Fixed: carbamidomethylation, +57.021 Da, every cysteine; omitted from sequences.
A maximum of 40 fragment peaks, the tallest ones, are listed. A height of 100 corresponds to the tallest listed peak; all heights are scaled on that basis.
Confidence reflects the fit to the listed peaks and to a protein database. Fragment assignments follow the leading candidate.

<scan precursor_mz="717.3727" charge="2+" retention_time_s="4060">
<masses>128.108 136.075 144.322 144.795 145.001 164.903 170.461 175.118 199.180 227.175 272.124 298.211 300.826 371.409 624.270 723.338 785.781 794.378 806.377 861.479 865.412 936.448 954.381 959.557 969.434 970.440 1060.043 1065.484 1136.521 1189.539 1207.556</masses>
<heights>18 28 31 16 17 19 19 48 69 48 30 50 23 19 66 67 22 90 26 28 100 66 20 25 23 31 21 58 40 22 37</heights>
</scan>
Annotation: [(175.118, "y1 +R"), (624.270, "y5"), (723.338, "y6 +V"), (794.378, "y7 +A"), (865.412, "y8 +A"), (936.448, "y9 +A"), (1065.484, "y10 +E"), (1136.521, "y11 +A"), (1207.556, "y12 +A"), (227.175, "b2 +LL"), (298.211, "b3 +A"), (1189.539, "y12-H2O"), (199.180, "a2"), (272.124, "int(AAE)"), (136.075, "imm(Y)")]
Assignment: LLAAEAAAVGYNDR
Match probability: 0.99
Other possibilities: nothing close
Modified residues: none
Molecular formula: C62H100N18O21
Calculated mass: 1432.7310 Da
Precursor error: -0.1 ppm
Intensity explained: 70%
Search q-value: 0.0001
Neutral mass: 1432.731 Da
Residues the ladder does not order: G10-D13

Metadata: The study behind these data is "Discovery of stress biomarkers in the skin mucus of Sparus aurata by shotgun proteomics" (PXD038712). The sample material stems from Sparus aurata. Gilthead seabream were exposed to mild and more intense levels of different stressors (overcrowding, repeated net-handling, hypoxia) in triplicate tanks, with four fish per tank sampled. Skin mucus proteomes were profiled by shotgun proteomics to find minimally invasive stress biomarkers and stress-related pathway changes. Sample details: material: skin mucus; treatment: hypoxia. Digestion was done with trypsin. Acquisition instrument: Q Exactive.